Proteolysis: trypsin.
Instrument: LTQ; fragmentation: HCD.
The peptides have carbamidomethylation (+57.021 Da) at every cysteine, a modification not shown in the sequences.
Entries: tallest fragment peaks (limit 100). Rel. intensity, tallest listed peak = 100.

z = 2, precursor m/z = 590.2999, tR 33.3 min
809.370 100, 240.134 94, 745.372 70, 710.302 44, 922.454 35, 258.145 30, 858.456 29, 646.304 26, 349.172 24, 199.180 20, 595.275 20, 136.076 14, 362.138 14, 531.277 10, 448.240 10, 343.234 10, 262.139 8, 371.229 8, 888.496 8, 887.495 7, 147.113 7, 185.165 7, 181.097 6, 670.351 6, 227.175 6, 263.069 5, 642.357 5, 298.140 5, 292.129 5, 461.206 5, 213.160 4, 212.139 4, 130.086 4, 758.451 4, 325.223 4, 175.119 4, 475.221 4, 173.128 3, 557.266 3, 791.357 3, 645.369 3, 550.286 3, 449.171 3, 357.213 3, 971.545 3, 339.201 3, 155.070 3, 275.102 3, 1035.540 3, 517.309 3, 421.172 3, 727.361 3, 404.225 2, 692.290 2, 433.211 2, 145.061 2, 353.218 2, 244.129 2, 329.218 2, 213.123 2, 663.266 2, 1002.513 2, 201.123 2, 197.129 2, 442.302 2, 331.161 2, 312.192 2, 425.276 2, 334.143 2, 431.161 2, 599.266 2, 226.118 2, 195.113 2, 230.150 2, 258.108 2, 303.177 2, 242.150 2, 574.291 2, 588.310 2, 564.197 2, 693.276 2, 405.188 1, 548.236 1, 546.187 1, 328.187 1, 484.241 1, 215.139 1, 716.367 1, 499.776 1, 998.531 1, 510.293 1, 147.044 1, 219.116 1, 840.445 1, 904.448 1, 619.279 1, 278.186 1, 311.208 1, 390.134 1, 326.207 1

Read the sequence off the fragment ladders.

The precursor's neutral mass is 1178.585 Da, given m/z 590.2999 and charge 2+.

y ladder, starting at 19.018 for water plus a proton, read from the C-terminus:
y1 147.113: +128.095 = K
y2 262.139: +115.026 = D
y3 349.172: +87.033 = S
y4 448.240: +99.068 = V
y5 595.275: +147.035 = M(+15.99)
y6 710.302: +115.027 = D
y7 809.370: +99.068 = V
y8 922.454: +113.084 = L/I
y9 1035.540: +113.086 = L/I
Last y ion to MH+: 144.05 = a gap that could be G + S

b series from the N-terminal end, starting value H+ (1.007):
b2 145.061: +144.054 = a gap that could be G + S
b3 258.145: +113.084 = L/I
b4 371.229: +113.084 = L/I

Putting the steps together: (144.054 Da)LLVDM[+15.9949]VSDK. This is not a full sequence. L stands for leucine or isoleucine, which have the same mass.

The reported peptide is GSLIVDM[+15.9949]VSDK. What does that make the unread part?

144.054: GS, 144.053 by calculation
Whole peptide: calculated 1178.585 Da, measured 1178.585.

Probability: 99%
Fragment matches:
| m/z | ion |
|---|---|
| 147.11 | y(1) +K |
| 262.14 | y(2) +D |
| 349.17 | y(3) +S |
| 448.24 | y(4) +V |
| 595.28 | y(5) +M[+15.9949] |
| 298.14 | y(5)++ |
| 710.30 | y(6) +D |
| 809.37 | y(7) +V |
| 405.19 | y(7)++ |
| 922.45 | y(8) +I |
| 1035.54 | y(9) +L |
| 145.06 | b(2) +GS |
| 258.15 | b(3) +L |
| 371.23 | b(4) +I |
| 130.09 | y(1)-NH3 |
| 244.13 | y(2)-H2O |
| 331.16 | y(3)-H2O |
| 531.28 | y(5)-CH4SO |
| 646.30 | y(6)-CH4SO |
| 692.29 | y(6)-H2O |
| 693.28 | y(6)-NH3 |
| 745.37 | y(7)-CH4SO |
| 791.36 | y(7)-H2O |
| 858.46 | y(8)-CH4SO |
| 904.45 | y(8)-H2O |
| 971.55 | y(9)-CH4SO |
| 240.13 | b(3)-H2O |
| 353.22 | b(4)-H2O |
| 230.15 | a(3) |
| 343.23 | a(4) |
| 173.13 | int SL-CO |
| 185.17 | int IV-CO |
| 199.18 | int LI-CO |
| 201.12 | int SL |
| 213.16 | int IV |
| 227.18 | int LI |
| 263.07 | int DM[+15.9949] |
| 328.19 | int IVD |
| 334.14 | int M[+15.9949]VS |
| 362.14 | int VDM[+15.9949] |
| 449.17 | int DM[+15.9949]VS |
| 461.21 | int VDM[+15.9949]V |
| 475.22 | int IVDM[+15.9949] |